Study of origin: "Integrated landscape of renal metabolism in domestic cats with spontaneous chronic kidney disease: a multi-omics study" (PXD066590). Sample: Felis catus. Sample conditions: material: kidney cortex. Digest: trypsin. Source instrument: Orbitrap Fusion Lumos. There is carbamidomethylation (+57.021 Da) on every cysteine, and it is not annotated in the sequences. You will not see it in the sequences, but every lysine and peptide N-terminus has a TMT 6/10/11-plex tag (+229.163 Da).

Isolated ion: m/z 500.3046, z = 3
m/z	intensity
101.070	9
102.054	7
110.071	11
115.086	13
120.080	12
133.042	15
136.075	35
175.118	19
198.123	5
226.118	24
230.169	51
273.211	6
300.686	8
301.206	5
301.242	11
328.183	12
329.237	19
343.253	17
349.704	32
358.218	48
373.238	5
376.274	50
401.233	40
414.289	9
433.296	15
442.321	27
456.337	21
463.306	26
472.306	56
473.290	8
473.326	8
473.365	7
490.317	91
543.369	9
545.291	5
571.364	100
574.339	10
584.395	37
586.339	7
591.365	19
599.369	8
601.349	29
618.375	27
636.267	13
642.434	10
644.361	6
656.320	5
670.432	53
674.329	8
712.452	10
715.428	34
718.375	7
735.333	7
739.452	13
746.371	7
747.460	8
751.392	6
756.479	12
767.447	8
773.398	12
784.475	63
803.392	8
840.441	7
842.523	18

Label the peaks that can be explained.
Q immonium 101.070, E immonium 102.054, int. PQ-CO 198.123, int. PQ 226.118, tag ion 230.169, a1 301.242, b1 329.237, y4-NH3 2+ 349.704, y4 2+ 358.218, y1 376.274, b2 442.321, y2-H2O 472.306, y2-NH3 473.290, y2 490.317, a3 543.369, b3 571.364, y3-NH3 601.349, y3 618.375, a4 642.434, b4 670.432, y4 715.428, a5 756.479, b5-NH3 767.447, b5 784.475

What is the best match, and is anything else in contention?
1. VLEVNPQNK: 0.99